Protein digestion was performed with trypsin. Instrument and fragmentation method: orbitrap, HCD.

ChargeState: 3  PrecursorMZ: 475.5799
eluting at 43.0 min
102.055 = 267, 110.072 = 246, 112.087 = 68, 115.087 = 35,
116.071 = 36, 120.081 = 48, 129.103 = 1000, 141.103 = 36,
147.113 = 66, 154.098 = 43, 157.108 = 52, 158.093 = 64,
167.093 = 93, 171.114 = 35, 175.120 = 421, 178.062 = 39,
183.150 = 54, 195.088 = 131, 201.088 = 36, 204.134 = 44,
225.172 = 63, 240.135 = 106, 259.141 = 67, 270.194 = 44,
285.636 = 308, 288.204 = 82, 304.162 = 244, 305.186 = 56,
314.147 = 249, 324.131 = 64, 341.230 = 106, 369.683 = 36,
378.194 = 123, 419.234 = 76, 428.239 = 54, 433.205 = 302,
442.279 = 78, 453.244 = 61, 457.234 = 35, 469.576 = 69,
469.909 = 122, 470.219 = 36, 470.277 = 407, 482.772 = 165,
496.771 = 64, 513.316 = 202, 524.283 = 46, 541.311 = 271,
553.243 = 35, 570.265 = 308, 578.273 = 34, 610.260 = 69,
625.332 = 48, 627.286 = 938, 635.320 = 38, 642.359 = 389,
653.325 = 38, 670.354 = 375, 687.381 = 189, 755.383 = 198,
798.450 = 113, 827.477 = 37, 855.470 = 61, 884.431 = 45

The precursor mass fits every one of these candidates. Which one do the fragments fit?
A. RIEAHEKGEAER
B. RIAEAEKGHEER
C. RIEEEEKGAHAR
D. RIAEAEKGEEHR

Answer: B (RIAEAEKGHEER).

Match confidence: near certain
Annotation:
175.120	y1
304.162	y2
433.205	y3
570.265	y4
285.636	y4++
627.286	y5
314.147	y5++
755.383	y6
378.194	y6++
884.431	y7
578.273	y10++
270.194	b2
341.230	b3
470.277	b4
541.311	b5
670.354	b6
798.450	b7
855.470	b8
428.239	b8++
496.771	b9++
157.108	y1-H2O
158.093	y1-NH3
553.243	y4-NH3
610.260	y5-NH3
369.683	y6-NH3++
453.244	b4-NH3
524.283	b5-NH3
653.325	b6-NH3
419.234	b8-H2O++
442.279	a4
513.316	a5
642.359	a6
827.477	a8
469.576	precursor-H2O+++
469.909	precursor-NH3+++
167.093	internal GH-CO
195.088	internal GH
201.088	internal AE
324.131	internal GHE
102.055	Imm-E
110.072	Imm-H
112.087	Imm-R-NH3